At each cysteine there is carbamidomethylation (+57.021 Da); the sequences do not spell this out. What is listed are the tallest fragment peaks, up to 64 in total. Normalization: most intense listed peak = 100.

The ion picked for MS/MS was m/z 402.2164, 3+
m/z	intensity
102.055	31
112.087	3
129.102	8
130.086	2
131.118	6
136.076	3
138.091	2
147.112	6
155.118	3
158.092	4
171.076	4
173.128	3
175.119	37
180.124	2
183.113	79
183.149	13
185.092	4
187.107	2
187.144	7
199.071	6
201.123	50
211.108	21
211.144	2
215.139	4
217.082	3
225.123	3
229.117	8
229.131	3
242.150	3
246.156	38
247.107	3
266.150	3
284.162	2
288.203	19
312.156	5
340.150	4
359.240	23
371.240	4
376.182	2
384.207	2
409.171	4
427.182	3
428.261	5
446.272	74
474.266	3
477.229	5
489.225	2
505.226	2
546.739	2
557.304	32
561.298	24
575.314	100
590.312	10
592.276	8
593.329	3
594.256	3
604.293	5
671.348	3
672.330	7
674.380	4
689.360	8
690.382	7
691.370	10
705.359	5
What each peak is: y1 at 175.119, y2 at 246.156, y3 at 359.240, y3^2 at 180.124, y4 at 446.272, b3 at 371.240, b4 at 428.261, b5 at 557.304, b6 at 672.330, y1-NH3 at 158.092, y2-NH3 at 229.131, E immonium at 102.055, R-NH3 immonium at 112.087
Likeliest peptide: RTLGEDSSIAR
Match probability: 90%
PTMs: none
Molecular formula: C48H85N17O19
Monoisotopic mass: 1203.6208 Da
Protein match: Uncharacterized protein (LOC107766215, A0A1S3XKE5)
Position in protein: 408-418

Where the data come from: Biological source: Nicotiana benthamiana. Recorded for this sample: material: leaf nuclear fractions and isolated Cajal bodies; extract: fluorescence-activated sorted nuclei and particles, crosslink reversed; method: label-free, Orbitrap Exploris 480, top20 HCD; pooled peak list. Proteins were cut into peptides with trypsin. Fragment peaks have been charge-reduced to 1+ wherever their charge could be determined.